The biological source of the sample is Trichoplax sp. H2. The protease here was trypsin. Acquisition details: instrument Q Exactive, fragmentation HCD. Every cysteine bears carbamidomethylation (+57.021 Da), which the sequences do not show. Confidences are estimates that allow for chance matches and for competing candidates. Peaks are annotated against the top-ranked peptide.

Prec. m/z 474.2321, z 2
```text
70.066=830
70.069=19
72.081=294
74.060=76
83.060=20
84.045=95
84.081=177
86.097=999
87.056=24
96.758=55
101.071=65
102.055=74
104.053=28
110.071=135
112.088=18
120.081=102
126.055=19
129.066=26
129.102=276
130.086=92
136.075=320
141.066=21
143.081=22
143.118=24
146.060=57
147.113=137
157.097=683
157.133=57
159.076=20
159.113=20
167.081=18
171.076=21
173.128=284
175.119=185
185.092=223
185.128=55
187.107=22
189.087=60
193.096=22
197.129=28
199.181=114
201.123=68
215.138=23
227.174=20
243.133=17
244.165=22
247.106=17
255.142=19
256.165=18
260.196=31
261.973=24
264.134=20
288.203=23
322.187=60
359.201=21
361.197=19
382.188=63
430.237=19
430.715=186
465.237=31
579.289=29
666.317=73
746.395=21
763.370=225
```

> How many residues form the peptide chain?
9 residues.

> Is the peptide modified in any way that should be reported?
Nope.

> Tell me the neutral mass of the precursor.
The value is 946.450 Da, the product of (m/z − 1.00728) and 2.

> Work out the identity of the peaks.
175.12 is y1 +R | 322.19 is y2 +F | 579.29 is y5 +GAE | 666.32 is y6 +S | 763.37 is y7 +P | 382.19 is y7²⁺ | 430.72 is y8²⁺ +P | 185.09 is b2 +SP | 167.08 is b2-H2O | 264.13 is b3-H2O | 157.10 is a2 | 70.07 is imm P | 84.05 is imm E-H2O | 102.06 is imm E | 112.09 is imm R-NH3 | 120.08 is imm F

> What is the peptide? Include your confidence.
SPPSGAEFR
Certainty: almost certain

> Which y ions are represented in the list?
y1, y2, y5, y6, y7 and y8.

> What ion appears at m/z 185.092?
The peak at m/z 185.092 comes from b2, that is, the first 2 residues (SP), charge 1+.